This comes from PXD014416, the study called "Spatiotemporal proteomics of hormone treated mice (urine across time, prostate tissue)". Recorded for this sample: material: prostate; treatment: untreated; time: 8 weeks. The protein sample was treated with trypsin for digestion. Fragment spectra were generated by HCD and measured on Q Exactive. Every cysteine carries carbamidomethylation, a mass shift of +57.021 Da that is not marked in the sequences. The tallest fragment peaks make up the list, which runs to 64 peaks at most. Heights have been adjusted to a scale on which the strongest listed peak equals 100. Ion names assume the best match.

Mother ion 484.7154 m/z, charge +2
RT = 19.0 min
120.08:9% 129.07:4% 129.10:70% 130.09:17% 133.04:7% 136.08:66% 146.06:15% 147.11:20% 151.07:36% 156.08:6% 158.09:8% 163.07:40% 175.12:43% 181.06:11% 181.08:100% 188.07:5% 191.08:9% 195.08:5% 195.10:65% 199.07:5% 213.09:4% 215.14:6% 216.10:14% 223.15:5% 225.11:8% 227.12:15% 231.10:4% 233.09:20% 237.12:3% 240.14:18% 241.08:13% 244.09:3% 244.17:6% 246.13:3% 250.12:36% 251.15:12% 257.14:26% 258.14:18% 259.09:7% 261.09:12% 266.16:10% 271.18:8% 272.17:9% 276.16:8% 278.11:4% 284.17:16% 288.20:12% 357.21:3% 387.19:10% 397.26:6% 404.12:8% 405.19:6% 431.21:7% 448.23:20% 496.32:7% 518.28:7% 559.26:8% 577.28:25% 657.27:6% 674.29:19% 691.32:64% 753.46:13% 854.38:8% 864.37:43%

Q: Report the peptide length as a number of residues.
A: Peptide length = 7 residues.

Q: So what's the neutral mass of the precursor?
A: 967.416 Da [(m/z − 1.00728) × 2].

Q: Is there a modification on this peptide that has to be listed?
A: No modification to report.

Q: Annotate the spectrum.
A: y1 at 175.12 | y2 at 288.20 | y3 at 448.23 | y4 at 577.28 | y5 at 691.32 | y6 at 854.38 | b2 at 278.11 | y1-NH3 at 158.09 | y2-NH3 at 271.18 | y3-NH3 at 431.21 | y4-H2O at 559.26 | y5-NH3 at 674.29 | b2-NH3 at 261.09 | a2 at 250.12 | NEC internal at 404.12 | imm C(cam) at 133.04 | imm Y at 136.08

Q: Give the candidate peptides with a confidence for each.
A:
* NYNECIR (very strong, 99%)

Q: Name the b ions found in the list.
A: b2.

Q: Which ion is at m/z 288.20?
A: The identity of the m/z 288.20 peak is y2: the last 2 residues (IR), charge 1+.

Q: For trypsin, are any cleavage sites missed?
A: There are none.